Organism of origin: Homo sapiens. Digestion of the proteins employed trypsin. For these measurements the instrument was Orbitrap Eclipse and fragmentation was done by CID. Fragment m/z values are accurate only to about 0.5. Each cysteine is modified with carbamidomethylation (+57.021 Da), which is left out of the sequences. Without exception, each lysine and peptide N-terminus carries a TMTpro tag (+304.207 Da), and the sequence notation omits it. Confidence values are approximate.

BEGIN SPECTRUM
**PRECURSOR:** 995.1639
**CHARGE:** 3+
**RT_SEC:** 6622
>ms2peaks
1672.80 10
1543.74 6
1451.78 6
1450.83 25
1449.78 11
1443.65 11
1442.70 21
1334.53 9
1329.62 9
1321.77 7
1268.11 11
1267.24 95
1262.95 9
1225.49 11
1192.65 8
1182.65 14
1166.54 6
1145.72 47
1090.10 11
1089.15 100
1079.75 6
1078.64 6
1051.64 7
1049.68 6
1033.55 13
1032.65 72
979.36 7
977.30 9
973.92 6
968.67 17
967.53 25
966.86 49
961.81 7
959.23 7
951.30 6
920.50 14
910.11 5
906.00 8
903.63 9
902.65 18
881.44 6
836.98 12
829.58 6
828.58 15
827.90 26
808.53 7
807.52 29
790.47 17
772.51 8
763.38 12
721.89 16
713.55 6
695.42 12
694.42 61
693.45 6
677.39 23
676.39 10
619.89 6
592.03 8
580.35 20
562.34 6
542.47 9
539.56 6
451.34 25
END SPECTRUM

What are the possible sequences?
  LAICDECYITEMEMLLNEK	0.99

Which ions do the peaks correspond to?
451.34,y1
562.34,y2-H2O
580.35,y2
676.39,y3-H2O
677.39,y3-NH3
694.42,y3
695.42,y3 iso1
721.89,b9²⁺
772.51,b10²⁺
790.47,y4-NH3
807.52,y4
808.53,y4 iso1
827.90,y11²⁺ or b11-H2O²⁺
836.98,b11²⁺
902.65,b12²⁺ or y5-H2O
920.50,y5
966.86,b13²⁺
1032.65,b14²⁺
1051.64,y6
1089.15,b15²⁺
1145.72,b16²⁺
1166.54,b7
1182.65,y16-H2O²⁺
1267.24,b18²⁺
1329.62,b8
1442.70,b9
1443.65,b9 iso1
1543.74,b10
1672.80,b11

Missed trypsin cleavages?
Zero.

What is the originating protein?
Glycine--tRNA ligase (GARS1, P41250), residues 519 to 537.

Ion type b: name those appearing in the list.
b7, b8, b9, b10, b11, b13, b14, b15, b16 and b18.